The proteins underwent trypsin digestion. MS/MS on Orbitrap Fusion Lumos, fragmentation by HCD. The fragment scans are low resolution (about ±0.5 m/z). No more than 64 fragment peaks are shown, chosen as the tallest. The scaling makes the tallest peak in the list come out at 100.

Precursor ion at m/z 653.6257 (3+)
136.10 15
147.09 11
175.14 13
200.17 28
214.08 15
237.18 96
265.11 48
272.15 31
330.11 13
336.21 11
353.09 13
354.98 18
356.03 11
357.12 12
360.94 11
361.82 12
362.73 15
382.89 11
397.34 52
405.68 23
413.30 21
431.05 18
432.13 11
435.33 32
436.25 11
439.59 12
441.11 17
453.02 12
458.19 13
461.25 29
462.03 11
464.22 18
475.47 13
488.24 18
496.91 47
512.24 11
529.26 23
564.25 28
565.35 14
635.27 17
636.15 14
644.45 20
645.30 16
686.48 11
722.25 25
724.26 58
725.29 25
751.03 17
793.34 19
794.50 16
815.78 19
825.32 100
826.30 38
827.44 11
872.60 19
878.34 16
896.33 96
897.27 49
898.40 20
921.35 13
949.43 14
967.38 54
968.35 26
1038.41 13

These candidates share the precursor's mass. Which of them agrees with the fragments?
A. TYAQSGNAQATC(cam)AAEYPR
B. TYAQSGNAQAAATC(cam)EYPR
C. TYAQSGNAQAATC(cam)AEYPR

The peptide is TYAQSGNAQAAATC(cam)EYPR (B).

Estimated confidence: 99%
Marked peaks: {"Imm-Y": 136.10, "y1": 175.14, "a2": 237.18, "b2": 265.11, "y2": 272.15, "b3": 336.21, "y5^2": 362.73, "b8^2": 397.34, "y6^2": 413.30, "y3": 435.33, "y3 M+1": 436.25, "b9^2": 461.25, "b4": 464.22, "b10^2": 496.91, "y4": 564.25, "y4 M+1": 565.35, "b7": 722.25, "y5": 724.26, "y5 M+1": 725.29, "b8": 793.34, "y6": 825.32, "y6 M+1": 826.30, "y7-18": 878.34, "y7": 896.33, "y7 M+1": 897.27, "b9": 921.35, "y8-18": 949.43, "y8": 967.38, "y8 M+1": 968.35, "y9": 1038.41}